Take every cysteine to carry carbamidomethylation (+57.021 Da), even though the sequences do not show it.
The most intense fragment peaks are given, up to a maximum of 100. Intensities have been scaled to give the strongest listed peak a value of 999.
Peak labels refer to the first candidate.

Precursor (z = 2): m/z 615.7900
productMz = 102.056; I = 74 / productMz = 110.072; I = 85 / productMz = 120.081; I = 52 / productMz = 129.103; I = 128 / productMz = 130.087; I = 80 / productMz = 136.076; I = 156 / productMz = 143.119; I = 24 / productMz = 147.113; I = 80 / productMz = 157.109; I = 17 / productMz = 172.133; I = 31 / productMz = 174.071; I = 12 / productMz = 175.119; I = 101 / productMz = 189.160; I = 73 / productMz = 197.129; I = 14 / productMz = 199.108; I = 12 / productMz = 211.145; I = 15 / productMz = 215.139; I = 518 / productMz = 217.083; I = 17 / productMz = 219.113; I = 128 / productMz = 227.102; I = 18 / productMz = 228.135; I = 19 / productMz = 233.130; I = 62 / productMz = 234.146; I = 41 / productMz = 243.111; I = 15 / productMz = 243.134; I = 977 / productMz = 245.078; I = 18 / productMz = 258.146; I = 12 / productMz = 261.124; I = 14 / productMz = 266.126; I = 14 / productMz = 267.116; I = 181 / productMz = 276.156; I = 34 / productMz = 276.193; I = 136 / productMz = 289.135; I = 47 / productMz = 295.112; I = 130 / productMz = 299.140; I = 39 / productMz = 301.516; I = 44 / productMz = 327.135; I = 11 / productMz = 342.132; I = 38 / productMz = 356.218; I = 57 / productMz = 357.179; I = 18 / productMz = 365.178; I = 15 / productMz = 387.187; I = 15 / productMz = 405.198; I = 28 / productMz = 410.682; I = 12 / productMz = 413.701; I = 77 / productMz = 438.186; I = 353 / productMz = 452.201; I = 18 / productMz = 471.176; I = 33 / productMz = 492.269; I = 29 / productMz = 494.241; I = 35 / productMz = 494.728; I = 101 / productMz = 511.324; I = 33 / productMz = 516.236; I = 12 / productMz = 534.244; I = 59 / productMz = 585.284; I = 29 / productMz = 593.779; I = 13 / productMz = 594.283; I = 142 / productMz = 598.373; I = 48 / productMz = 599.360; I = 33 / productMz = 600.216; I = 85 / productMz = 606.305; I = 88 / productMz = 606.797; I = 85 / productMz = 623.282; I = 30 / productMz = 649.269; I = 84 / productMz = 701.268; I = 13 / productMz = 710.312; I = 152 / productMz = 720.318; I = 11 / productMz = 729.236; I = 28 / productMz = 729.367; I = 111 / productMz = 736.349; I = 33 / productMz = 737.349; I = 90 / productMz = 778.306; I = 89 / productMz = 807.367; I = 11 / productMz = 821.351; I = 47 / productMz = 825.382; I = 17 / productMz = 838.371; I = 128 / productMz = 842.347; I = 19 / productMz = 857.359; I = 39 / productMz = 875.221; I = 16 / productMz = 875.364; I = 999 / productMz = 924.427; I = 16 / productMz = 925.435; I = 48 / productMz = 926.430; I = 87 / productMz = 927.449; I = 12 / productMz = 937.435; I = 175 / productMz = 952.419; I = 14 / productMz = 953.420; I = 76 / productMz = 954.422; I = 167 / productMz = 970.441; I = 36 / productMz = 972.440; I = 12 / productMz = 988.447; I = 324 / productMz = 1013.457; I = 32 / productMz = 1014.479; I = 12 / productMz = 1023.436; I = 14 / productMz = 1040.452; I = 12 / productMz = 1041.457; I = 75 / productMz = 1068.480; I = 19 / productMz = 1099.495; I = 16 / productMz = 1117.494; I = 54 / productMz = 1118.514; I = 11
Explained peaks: y1 +K at 147.113; y2 +E at 276.156; y3 +E at 405.198; y4 +E at 534.244; y5 +D at 649.269; y6 +E at 778.306; y7 +P at 875.364; y7(2+) at 438.186; y8 +L at 988.447; y8(2+) at 494.728; y9 +E at 1117.494; b2 +LE at 243.134; b3 +L at 356.218; y1-H2O at 129.103; y1-NH3 at 130.087; y2-H2O at 258.146; y3-H2O at 387.187; y4-H2O at 516.236; y7-H2O at 857.359; y8-H2O at 970.441; a2 at 215.139; internal PE-CO at 199.108; internal LP at 211.145; internal ED-CO at 217.083; internal PE at 227.102; internal ED at 245.078; internal PED at 342.132; internal PEDE at 471.176; internal PEDEE at 600.216; imm E at 102.056
Interpretation: LELPEDEEEK
How sure: confident, 99%
Lower-ranked matches: none close
Modifications: none
Share of listed intensity explained: 55%
Precursor neutral mass: 1229.565 Da
Specificity: one end was not made by the enzyme
Order not fixed by the main ion series: none

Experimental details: Experimental condition: organism: Gallus gallus; fraction: high-pH fraction 7. The enzyme used for digestion was trypsin. Instrument: Q Exactive (fragmentation by HCD).